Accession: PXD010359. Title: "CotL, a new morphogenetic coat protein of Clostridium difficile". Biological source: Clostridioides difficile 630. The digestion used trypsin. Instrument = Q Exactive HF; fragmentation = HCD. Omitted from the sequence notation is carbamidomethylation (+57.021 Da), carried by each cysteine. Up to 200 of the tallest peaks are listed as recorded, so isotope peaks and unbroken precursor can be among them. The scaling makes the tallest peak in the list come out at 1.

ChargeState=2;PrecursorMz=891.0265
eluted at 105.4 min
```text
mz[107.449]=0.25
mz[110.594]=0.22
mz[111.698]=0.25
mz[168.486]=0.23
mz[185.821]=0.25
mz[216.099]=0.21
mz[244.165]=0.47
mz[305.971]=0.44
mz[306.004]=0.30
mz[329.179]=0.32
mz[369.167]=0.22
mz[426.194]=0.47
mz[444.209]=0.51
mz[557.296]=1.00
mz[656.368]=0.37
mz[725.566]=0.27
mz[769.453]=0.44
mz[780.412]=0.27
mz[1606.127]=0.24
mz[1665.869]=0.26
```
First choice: SGAIDIIVIDSVAALVPK, strong
Elemental formula: C81H141N19O25
Calculated mass: 1780.0346 Da
Mass error: +2.2 ppm
Share of listed intensity explained: 49%
Bonds covered: 6 of 17
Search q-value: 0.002
From protein: Protein RecA (recA, Q18BJ4)
Residues: 136-153
Stretches of unproven order: S1-A3, I7-V8, I9-V16, P17-K18
Fragment assignments:
244.165 y2
216.099 b3
329.179 b4
444.209 b5
557.296 b6
769.453 b8
426.194 b5-H2O